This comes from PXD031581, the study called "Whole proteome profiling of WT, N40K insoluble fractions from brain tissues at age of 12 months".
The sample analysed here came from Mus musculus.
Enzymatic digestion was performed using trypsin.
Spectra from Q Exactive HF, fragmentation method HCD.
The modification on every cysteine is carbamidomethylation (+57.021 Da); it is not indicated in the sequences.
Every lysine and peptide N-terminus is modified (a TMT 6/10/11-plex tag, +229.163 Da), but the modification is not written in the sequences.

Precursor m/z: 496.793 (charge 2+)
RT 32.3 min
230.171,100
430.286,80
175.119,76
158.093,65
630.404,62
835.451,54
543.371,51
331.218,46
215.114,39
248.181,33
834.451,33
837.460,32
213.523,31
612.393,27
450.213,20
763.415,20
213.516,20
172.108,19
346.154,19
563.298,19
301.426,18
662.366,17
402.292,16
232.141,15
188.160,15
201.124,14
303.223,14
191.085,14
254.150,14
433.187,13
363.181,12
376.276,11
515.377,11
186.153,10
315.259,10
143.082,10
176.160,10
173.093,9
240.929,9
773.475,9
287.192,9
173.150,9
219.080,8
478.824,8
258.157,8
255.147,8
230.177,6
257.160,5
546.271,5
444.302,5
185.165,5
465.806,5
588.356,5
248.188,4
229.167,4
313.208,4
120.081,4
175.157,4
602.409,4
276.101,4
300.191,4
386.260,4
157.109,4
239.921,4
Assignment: TVISMGR
Reliability: confident
PTMs: only the fixed ones
Elemental formula: C39[13C]4H78N11[15N]O12S
Share of listed intensity explained: 62%
Bonds covered: 6 of 6
Protein's organism: Mus musculus
Precursor neutral mass: 991.571 Da
Annotation: 157.109 = y1-H2O, 158.093 = y1-NH3, 175.119 = y1, 191.085 = int. SM-CO, 201.124 = int. IS, 215.114 = y2-NH3, 219.080 = int. SM, 230.171 = cleaved tag, 232.141 = y2, 276.101 = int. SMG, 300.191 = int. VIS, 303.223 = a1, 331.218 = b1, 346.154 = y3-NH3, 363.181 = y3, 402.292 = a2, 430.286 = b2, 433.187 = y4-NH3, 450.213 = y4, 515.377 = a3, 543.371 = b3, 546.271 = y5-NH3, 563.298 = y5, 602.409 = a4, 612.393 = b4-H2O, 630.404 = b4, 662.366 = y6